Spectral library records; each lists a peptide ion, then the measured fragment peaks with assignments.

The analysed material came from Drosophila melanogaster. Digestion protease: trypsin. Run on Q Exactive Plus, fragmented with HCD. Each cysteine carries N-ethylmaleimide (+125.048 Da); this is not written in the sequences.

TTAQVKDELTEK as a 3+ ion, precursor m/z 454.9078
97.17   25
101.07   24 "imm Q"
102.06   14 "imm E"
110.07   22
112.08   11
120.08   27
129.10   100 "y1-H2O"
130.09   62 "y1-NH3"
136.08   24
145.10   8
147.11   37 "y1"
152.07   8
157.10   22
158.09   8
159.08   9
171.11   8
175.11   42 "a2"
175.12   26
183.08   12
185.09   16 "b2-H2O"
200.10   31
203.10   23 "b2"
216.10   9
224.72   8
226.12   9
228.17   8
233.17   19
234.64   10
237.12   8
240.13   12
244.13   9
258.14   19 "y2-H2O"
261.16   14
276.16   11 "y2"
291.18   7
331.21   10
375.20   18
377.20   11 "y3"
397.21   22
403.21   12
434.23   43
439.55   8
445.72   8
468.27   10
488.28   35
531.31   10
536.29   15 "y9-H2O^2+"
536.78   27 "y9-NH3^2+"
545.79   8
546.79   10
580.81   85 "y10^2+"
595.32   8
599.32   14
619.33   7 "y5"
622.83   10
631.34   61 "y11^2+"
636.33   7
646.33   24
651.30   9
703.38   10
734.36   16 "y6"
793.40   12
862.45   25 "y7"
961.52   17 "y8"
Assignment confidence: 0.99

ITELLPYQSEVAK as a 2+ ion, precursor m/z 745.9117
110.07   5
120.08   4
129.10   19 "y1-H2O"
130.09   4 "y1-NH3"
136.08   8 "imm Y"
147.11   10 "y1"
169.13   14
175.12   8
183.15   13 "internal LP-CO"
185.16   4
187.14   9 "a2"
197.13   24 "b2-H2O"
199.18   4 "internal LL-CO"
211.14   18 "internal LP"
213.16   4
215.14   15 "b2"
227.18   6 "internal LL"
231.10   7 "internal TE"
240.13   4
243.13   11 "internal EL"
244.17   4
280.17   4
298.18   8
310.21   6
326.17   23 "b3-H2O"
344.18   40 "b3"
373.21   9
389.18   5 "internal PYQ"
393.25   4
411.26   7
429.27   9 "a4"
439.26   9 "b4-H2O"
457.27   30 "b4"
460.24   13
533.29   5 "y5"
540.30   5
542.36   5 "a5"
552.34   5 "b5-H2O"
570.35   5 "b5"
575.27   4
605.26   5 "internal PYQSE"
647.39   8
661.35   4 "y6"
679.85   7
688.85   26
704.32   7 "internal PYQSEV"
736.40   5
738.33   8
801.40   5
835.45   5
837.40   10
892.49   6
921.47   100 "y8"
937.52   4
966.44   16
974.02   5
1034.55   19 "y9"
1066.56   4
1079.52   11
1147.64   7 "y10"
1180.57   30
1276.68   7 "y11"
1279.64   11
1376.70   5
Assignment confidence: 0.99

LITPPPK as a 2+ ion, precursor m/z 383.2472
56.05   4
60.05   3
63.46   18
63.46   10
70.07   27 "imm P"
72.08   41
74.06   8 "imm T"
84.05   9
84.08   23 "imm K-NH3"
86.10   100 "imm L/I"
87.06   3
97.17   7
101.07   5
102.06   6
110.07   9
112.09   3
120.08   8
129.10   28 "y1-H2O"
130.09   8 "y1-NH3"
136.08   14
147.11   11 "y1"
154.05   4
158.09   3
171.11   4 "internal TP-CO"
173.11   7
173.13   4
175.12   19
185.09   3
187.11   6
197.13   5
199.11   4 "internal TP"
199.18   40 "a2"
201.10   5
213.09   4
222.66   6
227.18   14 "b2"
229.10   4
237.12   14
244.17   5 "y2"
270.16   4 "y5^2+"
272.17   3
288.20   3
312.18   3
322.18   3
323.21   3 "y3-H2O"
341.22   19 "y3"
343.56   5
343.89   11
344.23   3
371.16   4
374.24   4 "precursor-H2O^2+"
376.23   3
376.56   4
389.17   4
418.24   3
438.27   12 "y4"
451.27   6
458.27   6
465.30   6
500.23   8
535.31   7
539.32   21 "y5"
643.34   3
666.32   5
Assignment confidence: 0.99

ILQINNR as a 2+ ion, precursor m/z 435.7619
63.69   5
63.69   5
69.07   2
70.07   9
71.59   2
72.08   16
74.06   4
84.05   6 "imm Q-NH3"
84.08   14
86.10   100 "imm L/I"
87.06   8 "imm N"
88.04   5
97.17   2
98.98   4
101.07   15 "imm Q"
102.06   3
110.07   7
112.09   2 "imm R-NH3"
113.07   2
120.08   7
129.10   31
130.09   7
136.08   4
141.07   2
147.11   11
158.09   6 "y1-NH3"
169.06   2
175.12   11 "y1"
186.09   2
195.09   2
197.13   6
199.18   45 "a2"
201.09   2
207.11   2
210.95   2
212.14   3
215.14   2
218.15   3
227.18   13 "b2"
242.15   4 "internal LQ"
242.19   2
297.14   2
313.67   11
322.68   2 "y5^2+"
355.23   3 "b3"
379.22   3 "y6^2+"
394.24   2
394.74   3
402.75   4
403.20   6 "y3"
423.23   5
427.25   3 "precursor-NH3^2+"
444.78   3
493.81   3
494.31   3
516.29   18 "y4"
545.29   4
593.37   3
594.36   2
595.33   2
626.34   2
627.32   6 "y5-NH3"
644.35   40 "y5"
757.43   9 "y6"
Assignment confidence: 0.98

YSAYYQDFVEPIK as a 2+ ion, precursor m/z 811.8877
120.08   11 "imm F"
127.09   5
129.10   31 "y1-H2O"
130.09   10 "y1-NH3"
136.08   100 "imm Y"
147.11   23 "y1"
175.12   14
178.09   6
183.15   10 "internal PI-CO"
198.12   8
201.12   7
207.11   18 "internal AY-CO"
211.14   10 "internal PI"
212.10   6
223.11   34 "a2"
226.12   15
233.09   59 "b2-H2O"
235.11   9 "internal AY"
242.15   6
251.10   25 "b2"
270.15   5
292.13   9 "internal YQ"
299.14   12 "internal YY-CO"
304.13   68 "b3-H2O"
322.14   32 "b3"
326.15   9
327.13   6 "internal YY"
355.16   11
357.25   65 "y3"
440.18   7
457.21   25 "a4"
467.19   6 "b4-H2O"
468.25   6
468.28   14 "y4-H2O"
469.25   7
485.20   11 "b4"
486.29   19 "y4"
579.32   9
581.33   5
585.36   9 "y5"
605.82   7
620.27   6
732.43   18 "y6"
779.44   79
802.42   8
805.44   6
805.77   6
822.41   6
823.41   6
847.46   34 "y7"
861.45   8
861.95   10
869.48   7
936.50   5
958.49   14 "y8-NH3"
975.52   39 "y8"
1093.56   9
1094.57   14
1138.58   83 "y9"
1152.56   7
1207.65   6
1301.64   31 "y10"
1372.68   24 "y11"
1459.71   12 "y12"
Assignment confidence: 0.99

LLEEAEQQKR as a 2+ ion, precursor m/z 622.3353
86.10   69 "imm L/I"
97.17   6
98.72   3
102.06   5 "imm E"
113.05   4
120.08   4
129.10   15
147.11   7
175.12   24 "y1"
199.18   100 "a2"
201.12   4
215.14   4 "internal LE-CO"
216.10   36
227.18   66 "b2"
229.12   4
231.10   3 "internal EE-CO"
233.16   3
242.19   4
243.13   10 "internal LE"
259.09   8 "internal EE"
260.20   19
261.16   3
290.13   6
300.16   3
303.21   6 "y2"
312.12   3 "internal EEA-H2O"
330.13   4 "internal EEA"
356.22   14 "b3"
363.17   67
372.18   5 "internal LEE"
380.21   4 "y6^2+"
407.27   34
431.27   7 "y3"
435.73   5 "y7-H2O^2+"
443.21   4 "internal LEEA"
444.73   16 "y7^2+"
448.26   9
458.24   3
476.25   11
485.26   8 "b4"
491.74   3
500.25   37 "y8-H2O^2+"
509.25   63 "y8^2+"
542.31   4 "y4-NH3"
556.30   3 "b5"
559.33   20 "y4"
565.79   67 "y9^2+"
573.29   4
604.35   3
604.82   4
605.33   4
613.33   9 "precursor-H2O^2+"
616.32   3
671.34   3 "y5-NH3"
688.37   30 "y5"
759.41   44 "y6"
870.44   4 "y7-H2O"
888.45   45 "y7"
890.47   3
906.46   3
999.48   9 "y8-H2O"
1000.47   7 "y8-NH3"
1017.50   83 "y8"
1130.58   5 "y9"
Assignment confidence: 0.99